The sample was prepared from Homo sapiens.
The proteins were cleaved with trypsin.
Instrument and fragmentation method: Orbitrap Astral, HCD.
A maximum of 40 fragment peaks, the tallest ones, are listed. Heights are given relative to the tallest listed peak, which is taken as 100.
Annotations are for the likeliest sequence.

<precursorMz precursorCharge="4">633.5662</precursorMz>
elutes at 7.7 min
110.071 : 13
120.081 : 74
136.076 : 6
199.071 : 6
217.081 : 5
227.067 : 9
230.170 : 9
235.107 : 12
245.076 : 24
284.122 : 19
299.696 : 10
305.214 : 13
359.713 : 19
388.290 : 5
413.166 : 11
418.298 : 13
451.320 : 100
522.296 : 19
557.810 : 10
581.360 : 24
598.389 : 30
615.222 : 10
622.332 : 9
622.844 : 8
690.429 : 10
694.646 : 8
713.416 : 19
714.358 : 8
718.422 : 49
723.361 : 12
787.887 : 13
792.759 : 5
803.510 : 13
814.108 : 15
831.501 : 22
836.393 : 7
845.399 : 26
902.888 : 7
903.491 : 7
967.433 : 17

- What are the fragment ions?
  451.320	y1 +K(+304.21)
598.389	y2 +F
299.696	y2++
713.416	y3 +D
418.298	b1 +(+304.21)-I
581.360	b2 +Y
718.422	b3 +H
359.713	b3++
831.501	b4 +L
522.296	b6++ +PD
557.810	b7++ +A
622.332	b8++ +E
723.361	b10++ +SD
787.887	b11++ +E
845.399	b12++ +D
967.433	b14++ +ED
714.358	b10-H2O++
836.393	b12-H2O++
690.429	a3
803.510	a4
199.071	internal ES-H2O
217.081	internal ES
227.067	internal DE-H2O
245.076	internal DE
284.122	internal PDA
413.166	internal PDAE
615.222	internal PDAESD
110.071	imm H
120.081	imm F
136.076	imm Y
305.214	whole tag

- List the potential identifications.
  (+304.21)-IYHLPDAESDEDEDFK(+304.21)
P(correct): 99%

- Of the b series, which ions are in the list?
  b1, b2, b3, b4, b6, b7, b8, b10, b11, b12 and b14.